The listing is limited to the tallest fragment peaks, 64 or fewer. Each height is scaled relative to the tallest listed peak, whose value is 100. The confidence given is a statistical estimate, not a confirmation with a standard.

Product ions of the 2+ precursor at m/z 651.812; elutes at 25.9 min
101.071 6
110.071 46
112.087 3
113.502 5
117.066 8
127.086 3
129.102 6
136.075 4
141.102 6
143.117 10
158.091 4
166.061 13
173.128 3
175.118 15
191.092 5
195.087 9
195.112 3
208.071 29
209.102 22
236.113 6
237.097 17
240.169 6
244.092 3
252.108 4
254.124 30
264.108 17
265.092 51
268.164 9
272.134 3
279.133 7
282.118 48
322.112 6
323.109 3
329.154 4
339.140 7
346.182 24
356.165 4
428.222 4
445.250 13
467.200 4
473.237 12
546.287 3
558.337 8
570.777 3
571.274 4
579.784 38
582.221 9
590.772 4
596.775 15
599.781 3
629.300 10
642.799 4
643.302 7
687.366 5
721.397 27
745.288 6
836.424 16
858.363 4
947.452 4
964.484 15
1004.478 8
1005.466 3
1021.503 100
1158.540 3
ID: [Carbamidomethyl]-SHGQDYLVGNR
Reliability: 0.80
Observed mass: 1301.609 Da
Peaks accounted for: y1 +R 175.118 | y3 +GN 346.182 | y4 +V 445.250 | y5 +L 558.337 | y6 +Y 721.397 | y7 +D 836.424 | y8 +Q 964.484 | y9 +G 1021.503 | y10 2+ +H 579.784 | b2 +[Carbamidomethyl]-SH 282.118 | b3 +G 339.140 | b4 +Q 467.200 | b5 +D 582.221 | b6 +Y 745.288 | b7 +L 858.363 | y1-NH3 158.091 | y2-NH3 272.134 | y3-NH3 329.154 | y4-NH3 428.222 | y8-NH3 947.452 | y9-NH3 1004.478 | y10-H2O 2+ 570.777 | y10-NH3 2+ 571.274 | b2-H2O 264.108 | a1 117.066 | a2 254.124 | precursor-NH3 2+ 643.302 | HG internal 195.087 | QD internal 244.092 | imm. Q 101.071 | imm. H 110.071 | imm. R-NH3 112.087 | imm. Y 136.075

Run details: The sample: material: liver. Digested with trypsin. How were the ions fragmented? By HCD.